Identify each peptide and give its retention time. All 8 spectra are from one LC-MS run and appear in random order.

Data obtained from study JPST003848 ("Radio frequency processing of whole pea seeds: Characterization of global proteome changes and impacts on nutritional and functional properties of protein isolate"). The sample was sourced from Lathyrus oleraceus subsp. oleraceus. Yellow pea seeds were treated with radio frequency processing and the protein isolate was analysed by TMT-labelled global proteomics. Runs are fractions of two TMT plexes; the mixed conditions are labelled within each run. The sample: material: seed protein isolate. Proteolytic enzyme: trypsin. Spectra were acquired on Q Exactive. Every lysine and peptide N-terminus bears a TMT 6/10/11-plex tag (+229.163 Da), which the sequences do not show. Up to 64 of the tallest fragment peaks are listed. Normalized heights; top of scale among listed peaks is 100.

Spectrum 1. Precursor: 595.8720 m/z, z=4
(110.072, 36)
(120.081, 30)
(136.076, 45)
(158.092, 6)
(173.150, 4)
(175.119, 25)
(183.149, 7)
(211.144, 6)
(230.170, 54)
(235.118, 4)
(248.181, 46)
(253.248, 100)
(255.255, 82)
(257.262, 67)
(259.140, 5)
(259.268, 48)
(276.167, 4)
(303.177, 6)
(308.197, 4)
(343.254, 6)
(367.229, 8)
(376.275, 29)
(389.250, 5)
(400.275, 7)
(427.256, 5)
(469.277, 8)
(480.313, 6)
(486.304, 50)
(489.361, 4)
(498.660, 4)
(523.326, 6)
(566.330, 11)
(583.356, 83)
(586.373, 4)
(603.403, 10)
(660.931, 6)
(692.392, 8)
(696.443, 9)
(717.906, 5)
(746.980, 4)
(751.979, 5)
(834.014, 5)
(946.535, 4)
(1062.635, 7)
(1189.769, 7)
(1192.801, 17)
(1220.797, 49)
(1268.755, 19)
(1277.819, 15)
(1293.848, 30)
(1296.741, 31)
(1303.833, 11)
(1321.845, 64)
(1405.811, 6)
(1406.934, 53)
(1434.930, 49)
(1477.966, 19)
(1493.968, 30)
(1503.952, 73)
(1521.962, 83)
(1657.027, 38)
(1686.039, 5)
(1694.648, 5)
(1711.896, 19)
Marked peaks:
175.119: y1
276.167: y2
389.250: y3
486.304: y4
583.356: y5
696.443: y6
946.535: y8
1220.797: b4
1321.845: b5
1434.930: b6
1521.962: b7
158.092: y1-17
259.140: y2-17
469.277: y4-17
566.330: y5-17
1303.833: b5-18
1503.952: b7-18
834.014: b8-18^2
1192.801: a4
1293.848: a5
1406.934: a6
1493.968: a7
183.149: int LP-28
211.144: int LP
308.197: int LPP
120.081: immonium F
136.076: immonium Y
230.170: intact tag
Best hit: KKFETLSYLPPLTR (prob. 99%)
Recorded at 62.7 min

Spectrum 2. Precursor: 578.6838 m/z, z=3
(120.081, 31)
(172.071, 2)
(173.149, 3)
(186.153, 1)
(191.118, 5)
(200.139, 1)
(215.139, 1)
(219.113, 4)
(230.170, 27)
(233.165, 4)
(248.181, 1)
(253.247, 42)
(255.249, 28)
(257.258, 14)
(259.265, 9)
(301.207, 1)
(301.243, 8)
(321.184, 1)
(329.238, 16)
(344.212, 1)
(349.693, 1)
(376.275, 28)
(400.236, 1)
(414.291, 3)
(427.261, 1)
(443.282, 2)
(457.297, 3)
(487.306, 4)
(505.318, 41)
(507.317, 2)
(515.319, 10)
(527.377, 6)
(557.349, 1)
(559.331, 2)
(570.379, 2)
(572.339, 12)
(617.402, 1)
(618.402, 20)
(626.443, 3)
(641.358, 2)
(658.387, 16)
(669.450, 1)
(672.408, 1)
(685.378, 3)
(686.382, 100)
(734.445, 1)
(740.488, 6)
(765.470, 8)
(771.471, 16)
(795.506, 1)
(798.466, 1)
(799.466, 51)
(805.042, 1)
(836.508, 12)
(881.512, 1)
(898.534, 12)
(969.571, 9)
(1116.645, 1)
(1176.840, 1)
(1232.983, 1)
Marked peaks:
376.275: y1
505.318: y2
618.402: y3
765.470: y4
836.508: y5
329.238: b1
515.319: b2
572.339: b3
686.382: b4
799.466: b5
898.534: b6
969.571: b7
1116.645: b8
487.306: y2-18
881.512: b6-17
301.243: a1
658.387: a4
771.471: a5
172.071: int GN
191.118: int AF-28
219.113: int AF
120.081: immonium F
230.170: intact tag
Best hit: VWGNLVAFLEK (prob. 99%)
Recorded at 89.6 min

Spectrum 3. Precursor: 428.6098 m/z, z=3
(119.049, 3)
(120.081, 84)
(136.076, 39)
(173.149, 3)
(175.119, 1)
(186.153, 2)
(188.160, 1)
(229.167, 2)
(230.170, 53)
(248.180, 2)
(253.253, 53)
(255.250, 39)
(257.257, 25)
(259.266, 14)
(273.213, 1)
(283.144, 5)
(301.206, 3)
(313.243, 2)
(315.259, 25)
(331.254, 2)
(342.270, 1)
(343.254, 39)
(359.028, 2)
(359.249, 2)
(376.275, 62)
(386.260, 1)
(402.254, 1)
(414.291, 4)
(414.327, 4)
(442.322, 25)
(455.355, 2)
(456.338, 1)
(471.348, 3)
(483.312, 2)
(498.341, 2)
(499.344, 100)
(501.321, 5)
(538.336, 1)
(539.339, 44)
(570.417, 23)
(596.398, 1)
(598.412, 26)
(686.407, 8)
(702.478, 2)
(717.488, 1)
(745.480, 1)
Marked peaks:
376.275: y1
539.339: y2
686.407: y3
343.254: b1
442.322: b2
499.344: b3
598.412: b4
745.480: b5
359.249: y1-17
315.259: a1
414.327: a2
471.348: a3
570.417: a4
717.488: a5
120.081: immonium F
136.076: immonium Y
230.170: intact tag
Best hit: IVGVFYK (prob. 99%)
Recorded at 62.1 min

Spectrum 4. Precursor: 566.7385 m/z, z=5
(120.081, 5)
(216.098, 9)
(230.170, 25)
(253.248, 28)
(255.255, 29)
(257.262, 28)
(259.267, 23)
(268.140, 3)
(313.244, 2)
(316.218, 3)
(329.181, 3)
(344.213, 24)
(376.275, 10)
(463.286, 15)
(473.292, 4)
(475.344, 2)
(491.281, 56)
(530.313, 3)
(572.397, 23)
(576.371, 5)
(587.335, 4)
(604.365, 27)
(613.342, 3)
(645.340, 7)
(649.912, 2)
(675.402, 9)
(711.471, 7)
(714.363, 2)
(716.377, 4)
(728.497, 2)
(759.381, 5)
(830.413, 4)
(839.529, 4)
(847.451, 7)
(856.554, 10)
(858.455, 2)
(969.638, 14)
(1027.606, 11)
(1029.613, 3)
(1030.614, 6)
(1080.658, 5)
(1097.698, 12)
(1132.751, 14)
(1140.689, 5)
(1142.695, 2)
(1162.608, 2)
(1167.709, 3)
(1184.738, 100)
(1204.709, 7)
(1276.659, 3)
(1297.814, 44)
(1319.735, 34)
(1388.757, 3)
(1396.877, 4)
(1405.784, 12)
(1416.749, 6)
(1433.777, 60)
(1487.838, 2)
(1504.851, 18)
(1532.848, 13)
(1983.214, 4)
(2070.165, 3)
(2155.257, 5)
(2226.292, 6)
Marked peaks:
376.275: y1
475.344: y2
572.397: y3
728.497: y4
856.554: y5
969.638: y6
1097.698: y7
1184.738: y8
1297.814: y9
1396.877: y10
1983.214: y13
2155.257: y15
2226.292: y16
344.213: b1
491.281: b2
604.365: b3
675.402: b4
847.451: b6
1204.709: b7
1319.735: b8
1433.777: b9
1532.848: b10
711.471: y4-17
839.529: y5-17
1167.709: y8-17
587.335: b3-17
1416.749: b9-17
316.218: a1
463.286: a2
576.371: a3
1405.784: a9
1504.851: a10
216.098: int SQ
329.181: int ISQ
473.292: int DK
530.313: int GDK
645.340: int GDKD
120.081: immonium F
230.170: intact tag
Best hit: NFLAGDKDNVISQIQRPVK (prob. 99%)
Recorded at 58.8 min

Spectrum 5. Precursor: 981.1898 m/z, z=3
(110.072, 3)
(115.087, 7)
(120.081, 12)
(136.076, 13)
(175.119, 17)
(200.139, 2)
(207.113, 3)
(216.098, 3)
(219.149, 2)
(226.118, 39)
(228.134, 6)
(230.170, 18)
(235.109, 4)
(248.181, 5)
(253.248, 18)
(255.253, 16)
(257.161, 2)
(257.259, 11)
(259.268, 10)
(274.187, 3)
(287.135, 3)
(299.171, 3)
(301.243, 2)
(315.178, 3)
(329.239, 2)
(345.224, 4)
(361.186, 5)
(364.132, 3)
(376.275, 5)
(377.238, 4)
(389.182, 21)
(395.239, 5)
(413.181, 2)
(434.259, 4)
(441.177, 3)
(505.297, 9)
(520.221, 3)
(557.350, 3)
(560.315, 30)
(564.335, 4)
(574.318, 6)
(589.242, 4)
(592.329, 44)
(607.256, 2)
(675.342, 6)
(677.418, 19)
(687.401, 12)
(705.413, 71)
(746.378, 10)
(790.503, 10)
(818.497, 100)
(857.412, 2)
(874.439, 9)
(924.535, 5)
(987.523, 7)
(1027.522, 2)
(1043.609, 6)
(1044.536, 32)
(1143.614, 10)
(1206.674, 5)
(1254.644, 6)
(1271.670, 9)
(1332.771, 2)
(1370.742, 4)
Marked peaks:
175.119: y1
274.187: y2
345.224: y3
560.315: y5
675.342: y6
746.378: y7
874.439: y8
987.523: y9
1044.536: y10
1143.614: y11
1271.670: y12
1370.742: y13
1254.644: y23^2
377.238: b1
434.259: b2
505.297: b3
592.329: b4
705.413: b5
818.497: b6
1043.609: b8
1206.674: b9
257.161: y2-17
857.412: y8-17
1027.522: y10-17
574.318: b4-18
687.401: b5-18
564.335: a4
677.418: a5
790.503: a6
200.139: int VQ-28
207.113: int SF-28
216.098: int SQ
226.118: int PQ
228.134: int VQ
235.109: int SF
287.135: int SQA
299.171: int GLQ
389.182: int PQY
520.221: int PQYM
607.256: int PQYMS
120.081: immonium F
136.076: immonium Y
230.170: intact tag
Best hit: FGASLIPQYMSFVQVGLQADSQAVR (prob. 99%)
Recorded at 94.4 min

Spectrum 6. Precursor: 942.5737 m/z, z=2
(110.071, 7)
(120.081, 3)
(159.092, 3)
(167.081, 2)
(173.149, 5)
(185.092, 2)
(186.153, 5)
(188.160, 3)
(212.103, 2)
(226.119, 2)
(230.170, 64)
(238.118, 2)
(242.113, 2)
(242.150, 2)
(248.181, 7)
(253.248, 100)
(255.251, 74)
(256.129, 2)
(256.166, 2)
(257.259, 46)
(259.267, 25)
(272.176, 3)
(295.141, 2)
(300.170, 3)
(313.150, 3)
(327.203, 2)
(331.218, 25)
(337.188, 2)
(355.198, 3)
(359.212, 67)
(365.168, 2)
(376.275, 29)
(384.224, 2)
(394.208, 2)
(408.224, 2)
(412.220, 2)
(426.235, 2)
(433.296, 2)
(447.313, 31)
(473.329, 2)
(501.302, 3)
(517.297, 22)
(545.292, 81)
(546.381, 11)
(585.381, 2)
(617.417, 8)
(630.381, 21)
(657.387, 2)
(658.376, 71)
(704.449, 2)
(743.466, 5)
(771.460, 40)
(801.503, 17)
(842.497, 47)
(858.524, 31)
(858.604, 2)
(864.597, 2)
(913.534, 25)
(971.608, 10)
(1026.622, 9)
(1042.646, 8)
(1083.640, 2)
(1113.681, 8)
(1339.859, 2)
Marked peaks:
376.275: y1
447.313: y2
546.381: y3
617.417: y4
704.449: y5
801.503: y6
858.524: y7
971.608: y8
1042.646: y9
1113.681: y10
1339.859: y12
359.212: b1
545.292: b2
658.376: b3
771.460: b4
842.497: b5
913.534: b6
1026.622: b7
1083.640: b8
331.218: a1
517.297: a2
630.381: a3
743.466: a4
167.081: int PS-18
185.092: int PS
238.118: int PSA-18
242.113: int GPS
242.150: int ALG
256.129: int PSA
256.166: int IAA
272.176: int WI-28
300.170: int WI
313.150: int GPSA
355.198: int LGPS
426.235: int PSAVA
159.092: immonium W
230.170: intact tag
Best hit: EWIIAALGPSAVAK (prob. 99%)
Recorded at 79.1 min

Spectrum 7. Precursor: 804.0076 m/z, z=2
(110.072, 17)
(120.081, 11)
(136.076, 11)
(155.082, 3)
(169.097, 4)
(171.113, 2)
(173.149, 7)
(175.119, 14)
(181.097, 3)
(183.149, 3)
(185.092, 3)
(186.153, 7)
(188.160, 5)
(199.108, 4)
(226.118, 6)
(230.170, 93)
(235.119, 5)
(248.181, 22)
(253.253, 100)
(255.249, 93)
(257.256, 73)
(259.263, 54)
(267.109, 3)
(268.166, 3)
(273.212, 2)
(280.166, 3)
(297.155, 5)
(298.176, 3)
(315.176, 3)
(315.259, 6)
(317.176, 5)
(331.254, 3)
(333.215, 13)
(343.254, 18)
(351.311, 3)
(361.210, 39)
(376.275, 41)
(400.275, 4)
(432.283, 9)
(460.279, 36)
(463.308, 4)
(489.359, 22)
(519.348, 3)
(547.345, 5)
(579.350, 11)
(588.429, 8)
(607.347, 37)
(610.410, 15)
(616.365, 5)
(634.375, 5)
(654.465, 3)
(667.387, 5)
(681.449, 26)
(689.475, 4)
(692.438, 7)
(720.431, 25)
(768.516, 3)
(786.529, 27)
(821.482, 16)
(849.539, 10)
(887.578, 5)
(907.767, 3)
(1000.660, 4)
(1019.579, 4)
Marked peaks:
376.275: y1
489.359: y2
588.429: y3
689.475: y4
786.529: y5
887.578: y6
1000.660: y7
361.210: b1
460.279: b2
607.347: b3
720.431: b4
821.482: b5
1019.579: b7
768.516: y5-18
333.215: a1
432.283: a2
579.350: a3
692.438: a4
280.166: int PTV-18
298.176: int PTV
120.081: immonium F
230.170: intact tag
Best hit: MVFLTPTVIK (prob. 99%)
Another precursor seems to contribute: LPLGAPALM[Oxidation]MSPQAVSPGLVRPDLLHER [z=4] - y1 175.119, b4 610.410, y5 667.387, b5 681.449, b7 849.539
Recorded at 75.1 min

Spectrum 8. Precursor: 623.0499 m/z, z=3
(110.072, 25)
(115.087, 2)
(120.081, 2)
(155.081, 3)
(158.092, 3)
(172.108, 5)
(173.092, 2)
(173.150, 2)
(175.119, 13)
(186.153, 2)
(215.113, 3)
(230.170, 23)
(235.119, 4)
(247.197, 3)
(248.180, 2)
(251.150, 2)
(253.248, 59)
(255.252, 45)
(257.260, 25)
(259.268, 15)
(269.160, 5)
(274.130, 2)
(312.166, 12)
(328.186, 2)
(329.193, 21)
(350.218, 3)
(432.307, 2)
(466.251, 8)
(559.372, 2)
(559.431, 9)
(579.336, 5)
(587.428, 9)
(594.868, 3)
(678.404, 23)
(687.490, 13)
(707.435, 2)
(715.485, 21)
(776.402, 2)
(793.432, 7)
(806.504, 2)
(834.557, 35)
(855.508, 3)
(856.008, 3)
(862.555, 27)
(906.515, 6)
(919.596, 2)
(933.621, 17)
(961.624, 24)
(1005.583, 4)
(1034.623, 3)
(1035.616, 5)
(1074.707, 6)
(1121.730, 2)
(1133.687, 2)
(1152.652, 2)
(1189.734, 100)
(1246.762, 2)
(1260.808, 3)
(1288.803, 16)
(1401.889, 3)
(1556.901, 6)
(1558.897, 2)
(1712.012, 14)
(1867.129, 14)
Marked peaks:
175.119: y1
329.193: y3
466.251: y4
579.336: y5
678.404: y6
793.432: y7
906.515: y8
1005.583: y9
1152.652: y10
587.428: b1
715.485: b2
862.555: b3
961.624: b4
1074.707: b5
1189.734: b6
1288.803: b7
1401.889: b8
158.092: y1-17
215.113: y2-17
312.166: y3-17
776.402: y7-17
559.431: a1
687.490: a2
834.557: a3
1260.808: a7
1867.129: prec
155.081: int PG
235.119: int HP
251.150: int LH
328.186: int VID
350.218: int VLH
110.072: immonium H
120.081: immonium F
230.170: intact tag
Best hit: KQFVIDVLHPGR (prob. 99%)
Recorded at 53.8 min